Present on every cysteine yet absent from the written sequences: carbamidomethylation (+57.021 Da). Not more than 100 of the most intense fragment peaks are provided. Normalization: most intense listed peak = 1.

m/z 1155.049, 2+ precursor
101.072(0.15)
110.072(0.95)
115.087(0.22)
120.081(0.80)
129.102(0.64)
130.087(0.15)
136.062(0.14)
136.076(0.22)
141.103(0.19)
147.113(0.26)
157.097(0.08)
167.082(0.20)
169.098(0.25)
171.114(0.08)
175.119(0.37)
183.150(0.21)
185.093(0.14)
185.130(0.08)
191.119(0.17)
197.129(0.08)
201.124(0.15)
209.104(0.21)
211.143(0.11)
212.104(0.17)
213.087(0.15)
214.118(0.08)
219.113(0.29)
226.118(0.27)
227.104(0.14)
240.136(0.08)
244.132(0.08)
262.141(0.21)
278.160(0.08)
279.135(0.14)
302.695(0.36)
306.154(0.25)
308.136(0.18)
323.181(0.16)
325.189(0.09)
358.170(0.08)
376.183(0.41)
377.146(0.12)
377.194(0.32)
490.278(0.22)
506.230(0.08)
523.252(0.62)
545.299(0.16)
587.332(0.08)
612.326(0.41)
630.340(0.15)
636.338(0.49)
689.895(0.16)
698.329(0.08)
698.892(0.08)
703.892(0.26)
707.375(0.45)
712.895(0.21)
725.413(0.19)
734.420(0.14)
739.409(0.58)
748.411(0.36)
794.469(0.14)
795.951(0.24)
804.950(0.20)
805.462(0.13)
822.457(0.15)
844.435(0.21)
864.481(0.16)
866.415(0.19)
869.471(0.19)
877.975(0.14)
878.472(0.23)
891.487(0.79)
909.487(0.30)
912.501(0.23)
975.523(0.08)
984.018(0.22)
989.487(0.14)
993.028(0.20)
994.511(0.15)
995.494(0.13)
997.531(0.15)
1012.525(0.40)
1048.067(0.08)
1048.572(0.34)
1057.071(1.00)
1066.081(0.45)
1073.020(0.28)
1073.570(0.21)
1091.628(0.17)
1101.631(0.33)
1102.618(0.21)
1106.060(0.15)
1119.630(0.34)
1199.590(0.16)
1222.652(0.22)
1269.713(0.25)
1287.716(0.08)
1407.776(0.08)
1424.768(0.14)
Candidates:
  FAAPS(ph)RPLS(ph)PLPAHALFNDK: 0.99
Modified residues: phosphorylation on S5 and phosphorylation on S9
Chemical formula: C100H155N27O32P2
Calculated monoisotopic mass: 2308.0807 Da
Cleavages seen: 10 of 19
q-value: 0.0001
Protein: Probable ATP-citrate synthase subunit 1 (B14D6.310, Q8X097)
Species: Neurospora crassa
Observed mass: 2308.083 Da
Matched peaks: 110.07 = imm. H; 120.08 = imm. F; 129.10 = y1-H2O; 523.25 = y4; 636.34 = y5; 707.38 = y6; 376.18 = y3; 612.33 = b6-H3PO4; 1012.53 = y9; 377.19 = internal PAHA; 219.11 = b2; 147.11 = y1; 1222.65 = y11; 490.28 = internal PAHAL; 262.14 = y2; 844.44 = y7; 191.12 = a2; 1199.59 = b11-H3PO4; 994.51 = y9-H2O; 822.46 = b8-H3PO4; 130.09 = y1-NH3; 1106.06 = prec-H3PO4 2+; 995.49 = y9-NH3; 377.15 = internal FND; 587.33 = internal PLPAHA; 244.13 = y2-H2O; 240.14 = internal AAP; 506.23 = y4-NH3; 358.17 = y3-H2O

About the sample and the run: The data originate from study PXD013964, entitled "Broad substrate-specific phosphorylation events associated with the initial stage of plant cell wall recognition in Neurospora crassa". The origin of the sample is Neurospora crassa. Proteins were cut into peptides with trypsin. Instrument | Q Exactive.